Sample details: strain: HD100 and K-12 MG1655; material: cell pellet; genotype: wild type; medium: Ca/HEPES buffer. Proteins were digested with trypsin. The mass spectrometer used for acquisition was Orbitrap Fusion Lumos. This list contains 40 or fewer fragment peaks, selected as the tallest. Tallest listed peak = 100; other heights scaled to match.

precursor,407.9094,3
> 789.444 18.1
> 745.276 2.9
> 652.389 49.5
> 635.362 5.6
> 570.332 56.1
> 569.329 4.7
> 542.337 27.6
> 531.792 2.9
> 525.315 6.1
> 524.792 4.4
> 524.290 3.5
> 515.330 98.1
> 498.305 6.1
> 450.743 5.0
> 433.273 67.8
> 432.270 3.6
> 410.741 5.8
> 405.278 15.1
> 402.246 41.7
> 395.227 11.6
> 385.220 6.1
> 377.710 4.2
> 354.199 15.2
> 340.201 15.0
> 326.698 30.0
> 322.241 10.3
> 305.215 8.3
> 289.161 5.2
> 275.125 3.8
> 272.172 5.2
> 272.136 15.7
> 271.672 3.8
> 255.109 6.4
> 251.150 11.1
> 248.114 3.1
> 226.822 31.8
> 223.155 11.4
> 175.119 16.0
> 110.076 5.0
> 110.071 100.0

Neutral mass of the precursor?
Take the m/z, subtract 1.00728, multiply what remains by 3, and you get 1220.706 Da.

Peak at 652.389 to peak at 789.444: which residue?
The two peaks differ by 137.055; this matches histidine (H), residue mass 137.059.

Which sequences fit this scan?
1. [+304.2071]-QHHLLNR	99%

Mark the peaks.
175.119,y_1 +R
289.161,y_2 +N
402.246,y_3 +L
515.330,y_4 +L
652.389,y_5 +H
326.698,y_5(2+)
789.444,y_6 +H
395.227,y_6(2+)
433.273,b_1 +[+304.2071]-Q
570.332,b_2 +H
354.199,b_3(2+) +H
410.741,b_4(2+) +L
272.136,y_2-NH3
385.220,y_3-NH3
498.305,y_4-NH3
635.362,y_5-NH3
405.278,a_1
542.337,a_2
223.155,HL-CO internal
251.150,HL internal
275.125,HH internal
110.071,immonium H
305.215,whole tag

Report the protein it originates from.
Uncharacterized protein (Bd3261, Q6MIA5), residues 90 to 96.

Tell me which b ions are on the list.
b1, b2, b3 and b4.

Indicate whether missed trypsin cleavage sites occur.
Missed cleavages: none.

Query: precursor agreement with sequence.
The theoretical m/z is 407.9094, which gives an error of +0.1 ppm.